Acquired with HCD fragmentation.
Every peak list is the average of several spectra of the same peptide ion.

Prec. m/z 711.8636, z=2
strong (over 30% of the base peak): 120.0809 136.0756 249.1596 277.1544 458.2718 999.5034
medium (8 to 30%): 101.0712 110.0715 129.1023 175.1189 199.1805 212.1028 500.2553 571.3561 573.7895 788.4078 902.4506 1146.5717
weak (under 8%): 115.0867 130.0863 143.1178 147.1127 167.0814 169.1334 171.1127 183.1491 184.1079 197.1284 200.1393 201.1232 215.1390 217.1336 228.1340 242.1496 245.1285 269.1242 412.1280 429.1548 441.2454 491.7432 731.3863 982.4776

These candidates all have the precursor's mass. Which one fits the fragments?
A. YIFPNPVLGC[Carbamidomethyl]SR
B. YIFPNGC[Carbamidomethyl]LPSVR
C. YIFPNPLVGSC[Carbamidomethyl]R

Best fit: B

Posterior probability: 99%
Explained peaks: 249.1596 -> a2, 999.5034 -> y9, 277.1544 -> b2, 136.0756 -> Y immonium, 120.0809 -> F immonium, 458.2718 -> y4, 500.2553 -> y9^2, 902.4506 -> y8, 1146.5717 -> y10, 788.4078 -> y7, 175.1189 -> y1, 573.7895 -> y10^2, 212.1028 -> int(PN), 571.3561 -> y5, 217.1336 -> int(FP-28), 731.3863 -> y6, 269.1242 -> int(PNG), 491.7432 -> y9-17^2, 245.1285 -> int(FP), 982.4776 -> y9-17, 441.2454 -> y4-17, 429.1548 -> int(PNGC[Carbamidomethyl]), 184.1079 -> int(PN-28)